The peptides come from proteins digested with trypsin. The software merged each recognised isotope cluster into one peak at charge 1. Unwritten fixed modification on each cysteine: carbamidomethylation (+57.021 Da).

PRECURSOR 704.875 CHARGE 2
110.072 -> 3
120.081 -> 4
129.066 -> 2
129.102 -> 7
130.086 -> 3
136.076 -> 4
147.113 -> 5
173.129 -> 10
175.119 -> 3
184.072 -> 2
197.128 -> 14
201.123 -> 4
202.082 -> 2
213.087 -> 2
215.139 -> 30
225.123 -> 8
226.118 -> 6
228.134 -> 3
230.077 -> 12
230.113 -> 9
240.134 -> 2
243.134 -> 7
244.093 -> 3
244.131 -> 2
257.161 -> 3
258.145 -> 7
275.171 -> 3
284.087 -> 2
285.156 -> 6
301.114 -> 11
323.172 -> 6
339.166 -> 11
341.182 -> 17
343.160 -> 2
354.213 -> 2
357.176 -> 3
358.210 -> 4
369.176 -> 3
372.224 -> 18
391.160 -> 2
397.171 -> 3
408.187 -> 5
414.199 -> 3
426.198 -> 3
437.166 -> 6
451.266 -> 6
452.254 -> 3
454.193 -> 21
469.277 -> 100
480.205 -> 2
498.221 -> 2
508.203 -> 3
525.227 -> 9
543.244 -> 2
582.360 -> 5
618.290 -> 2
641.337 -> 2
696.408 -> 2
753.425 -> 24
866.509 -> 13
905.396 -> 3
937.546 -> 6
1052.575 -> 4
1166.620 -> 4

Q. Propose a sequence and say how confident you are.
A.
  ELNDALGNLPPQK [99%]

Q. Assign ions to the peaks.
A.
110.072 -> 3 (?)
120.081 -> 4 (?)
129.066 -> 2 (?)
129.102 -> 7 (y1-H2O)
130.086 -> 3 (y1-NH3)
136.076 -> 4 (?)
147.113 -> 5 (y1)
173.129 -> 10 (?)
175.119 -> 3 (?)
184.072 -> 2 (?)
197.128 -> 14 (?)
201.123 -> 4 (?)
202.082 -> 2 (int. ND-CO)
213.087 -> 2 (?)
215.139 -> 30 (a2)
225.123 -> 8 (b2-H2O)
226.118 -> 6 (int. PQ)
228.134 -> 3 (int. LN)
230.077 -> 12 (int. ND)
230.113 -> 9 (?)
240.134 -> 2 (?)
243.134 -> 7 (b2)
244.093 -> 3 (?)
244.131 -> 2 (?)
257.161 -> 3 (y2-H2O)
258.145 -> 7 (y2-NH3)
275.171 -> 3 (y2)
284.087 -> 2 (?)
285.156 -> 6 (int. LGN)
301.114 -> 11 (int. NDA)
323.172 -> 6 (int. PPQ)
339.166 -> 11 (b3-H2O)
341.182 -> 17 (?)
343.160 -> 2 (int. LND)
354.213 -> 2 (y3-H2O)
357.176 -> 3 (b3)
358.210 -> 4 (?)
369.176 -> 3 (?)
372.224 -> 18 (y3)
391.160 -> 2 (?)
397.171 -> 3 (?)
408.187 -> 5 (?)
414.199 -> 3 (int. LNDA)
426.198 -> 3 (?)
437.166 -> 6 (?)
451.266 -> 6 (y4-H2O)
452.254 -> 3 (y4-NH3)
454.193 -> 21 (b4-H2O)
469.277 -> 100 (y4)
480.205 -> 2 (?)
498.221 -> 2 (?)
508.203 -> 3 (?)
525.227 -> 9 (b5-H2O)
543.244 -> 2 (b5)
582.360 -> 5 (y5)
618.290 -> 2 (?)
641.337 -> 2 (?)
696.408 -> 2 (y6)
753.425 -> 24 (y7)
866.509 -> 13 (y8)
905.396 -> 3 (?)
937.546 -> 6 (y9)
1052.575 -> 4 (y10)
1166.620 -> 4 (y11)

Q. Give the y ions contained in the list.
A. y1, y2, y3, y4, y5, y6, y7, y8, y9, y10 and y11.

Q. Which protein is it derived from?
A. Zinc finger RNA-binding protein isoform X1 (LOC118273929, A0A9R0ENL4, Spodoptera frugiperda), residues 834 to 846; the same sequence is also encoded elsewhere (other genes: 1).

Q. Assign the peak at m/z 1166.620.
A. Assignment for m/z 1166.620: y11, i.e. the last 11 residues (NDALGNLPPQK), charge 1+.

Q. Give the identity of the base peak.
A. The ion y4 accounts for m/z 469.277: the last 4 residues (PPQK), charge 1+.